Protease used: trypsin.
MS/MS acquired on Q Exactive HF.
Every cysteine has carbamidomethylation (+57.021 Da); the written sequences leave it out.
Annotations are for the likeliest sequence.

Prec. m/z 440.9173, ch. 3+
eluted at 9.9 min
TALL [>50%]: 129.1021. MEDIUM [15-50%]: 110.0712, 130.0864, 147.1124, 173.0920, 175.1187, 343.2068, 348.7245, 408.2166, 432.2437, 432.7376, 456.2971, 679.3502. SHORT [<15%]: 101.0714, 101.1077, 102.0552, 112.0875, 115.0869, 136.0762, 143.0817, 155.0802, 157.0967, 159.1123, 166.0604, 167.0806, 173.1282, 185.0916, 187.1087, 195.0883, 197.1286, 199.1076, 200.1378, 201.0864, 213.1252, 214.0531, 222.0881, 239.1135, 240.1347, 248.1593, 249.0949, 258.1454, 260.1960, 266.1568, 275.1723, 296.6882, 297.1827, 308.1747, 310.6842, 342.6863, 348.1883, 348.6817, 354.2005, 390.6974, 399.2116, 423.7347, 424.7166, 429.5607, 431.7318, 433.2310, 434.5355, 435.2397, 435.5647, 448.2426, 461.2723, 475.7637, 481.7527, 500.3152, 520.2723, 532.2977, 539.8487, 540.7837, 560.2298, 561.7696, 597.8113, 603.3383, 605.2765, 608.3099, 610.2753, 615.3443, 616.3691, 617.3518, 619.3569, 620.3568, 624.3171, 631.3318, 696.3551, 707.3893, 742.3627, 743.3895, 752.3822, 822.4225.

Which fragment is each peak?
175.1187: y1+
343.2068: y3+
456.2971: y4+
297.1827: y5++
707.3893: y6+
354.2005: y6++
822.4225: y7+
475.7637: y8++
532.2977: y9++
258.1454: b2+
433.2310: b7++
240.1347: b2-H2O+
424.7166: b7-NH3++
101.1077: a1+
435.2397: precursor-NH3+++
102.0552: imm(E)
110.0712: imm(H)
112.0875: imm(R-NH3)

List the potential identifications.
KEIKDNHIAPR
Estimated probability: 99%
Lower-ranked matches: nothing close

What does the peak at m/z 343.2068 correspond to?
m/z 343.2068 is identified as y3+, representing the last 3 residues (APR), charge 1+.

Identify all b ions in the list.
b2 and b7.